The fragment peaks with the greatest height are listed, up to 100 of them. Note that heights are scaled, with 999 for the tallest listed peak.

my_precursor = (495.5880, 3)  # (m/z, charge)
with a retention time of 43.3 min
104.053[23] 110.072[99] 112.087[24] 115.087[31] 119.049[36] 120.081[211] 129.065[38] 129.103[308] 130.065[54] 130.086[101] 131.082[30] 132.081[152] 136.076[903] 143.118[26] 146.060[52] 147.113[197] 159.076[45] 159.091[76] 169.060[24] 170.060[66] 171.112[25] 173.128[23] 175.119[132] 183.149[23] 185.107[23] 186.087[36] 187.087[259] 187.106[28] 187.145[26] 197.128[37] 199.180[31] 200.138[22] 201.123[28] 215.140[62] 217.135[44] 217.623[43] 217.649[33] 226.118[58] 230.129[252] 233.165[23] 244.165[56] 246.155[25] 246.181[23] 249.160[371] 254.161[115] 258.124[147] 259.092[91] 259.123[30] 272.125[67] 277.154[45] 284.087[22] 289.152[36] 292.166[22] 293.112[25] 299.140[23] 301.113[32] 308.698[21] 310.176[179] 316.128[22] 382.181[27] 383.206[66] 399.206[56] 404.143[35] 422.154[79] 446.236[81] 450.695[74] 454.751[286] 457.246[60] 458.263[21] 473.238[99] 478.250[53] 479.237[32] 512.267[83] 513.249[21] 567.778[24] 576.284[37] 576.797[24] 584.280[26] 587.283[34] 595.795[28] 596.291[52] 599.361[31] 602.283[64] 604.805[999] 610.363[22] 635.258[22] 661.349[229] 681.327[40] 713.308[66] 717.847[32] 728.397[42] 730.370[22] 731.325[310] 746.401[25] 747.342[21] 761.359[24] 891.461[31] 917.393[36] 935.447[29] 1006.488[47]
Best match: YLGQDYETLRAR
Match confidence: very strong
Elemental formula: C65H101N19O21; Intensity explained: 44%; Bonds covered: 7 of 11; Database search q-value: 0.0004; Organism: Mus musculus; Precursor neutral mass: 1483.742 Da
Fragment ions: 175.12 y1 +R, 246.16 y2 +A, 308.70 y5^2+ +TLR, 454.75 y7^2+ +YE, 512.27 y8^2+ +D, 604.81 y10^2+ +GQ, 661.35 y11^2+ +L, 277.15 b2 +YL, 599.36 y5-NH3, 728.40 y6-NH3, 891.46 y7-NH3, 446.24 y7-NH3^2+, 1006.49 y8-NH3, 567.78 y9-NH3^2+, 595.80 y10-H2O^2+, 596.29 y10-NH3^2+, 249.16 a2, 143.12 internal LG-CO, 171.11 internal LG, 186.09 internal GQ, 187.15 internal TL-CO, 197.13 internal TL-H2O, 215.14 internal TL, 293.11 internal YE, 301.11 internal GQD, 112.09 Imm-R-NH3, 136.08 Imm-Y

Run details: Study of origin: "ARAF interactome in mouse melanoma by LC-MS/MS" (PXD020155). Sample from Mus musculus. Recorded for this sample: strain: NRAS-mutated mouse melanoma cells; material: cultured melanoma cells; medium: HAM F-12 with 10% fetal bovine serum; extract: anti-ARAF immunoprecipitation, on-bead tryptic digest. Proteins were subjected to digestion with trypsin. MS instrument: Q Exactive HF-X | fragmentation: HCD.